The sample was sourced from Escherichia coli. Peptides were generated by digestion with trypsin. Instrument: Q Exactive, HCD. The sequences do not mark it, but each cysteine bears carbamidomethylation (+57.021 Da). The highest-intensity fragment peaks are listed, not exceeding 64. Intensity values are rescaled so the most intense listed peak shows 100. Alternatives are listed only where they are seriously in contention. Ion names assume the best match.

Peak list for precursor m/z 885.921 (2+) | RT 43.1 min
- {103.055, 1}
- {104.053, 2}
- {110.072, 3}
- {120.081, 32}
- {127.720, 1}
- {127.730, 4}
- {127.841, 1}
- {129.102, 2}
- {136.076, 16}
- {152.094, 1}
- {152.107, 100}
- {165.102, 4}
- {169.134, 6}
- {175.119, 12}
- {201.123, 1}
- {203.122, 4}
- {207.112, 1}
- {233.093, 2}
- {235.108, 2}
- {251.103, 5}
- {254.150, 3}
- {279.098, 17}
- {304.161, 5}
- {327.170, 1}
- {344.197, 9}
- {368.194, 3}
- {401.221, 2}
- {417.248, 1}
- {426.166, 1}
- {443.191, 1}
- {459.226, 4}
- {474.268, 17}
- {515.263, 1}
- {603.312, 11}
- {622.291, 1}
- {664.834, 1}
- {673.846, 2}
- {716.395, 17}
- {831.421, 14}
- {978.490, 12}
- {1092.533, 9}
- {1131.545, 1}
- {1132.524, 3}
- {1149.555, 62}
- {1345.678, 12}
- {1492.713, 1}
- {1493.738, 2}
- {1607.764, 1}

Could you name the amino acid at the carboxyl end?
Arginine (R)

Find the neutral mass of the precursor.
Take the m/z, subtract 1.00728, multiply what remains by 2, and you get 1769.827 Da.

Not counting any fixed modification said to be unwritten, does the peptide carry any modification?
Yes, it has crotonylation on K4.

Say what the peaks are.
y1 (175.119); y2 (304.161); y3 (417.248); y4 (474.268); y5 (603.312); y6 (716.395); y7 (831.421); y8 (978.490); y9 (1092.533); y10 (1149.555); y11 (1345.678); y13 (1607.764); b2 (279.098); b3 (426.166); b4 (622.291); y10-H2O (1131.545); y10-NH3 (1132.524); y11-NH3^2+ (664.834); a2 (251.103); internal-K(cr)G (254.150); internal-FK(cr) (344.197); internal-K(cr)GN (368.194); internal-FK(cr)G (401.221); internal-DFK(cr) (459.226); internal-FK(cr)GN (515.263); immonium F (120.081); immonium Y (136.076)

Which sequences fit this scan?
YDFK(cr)GNFDLEGLER
Confidence: high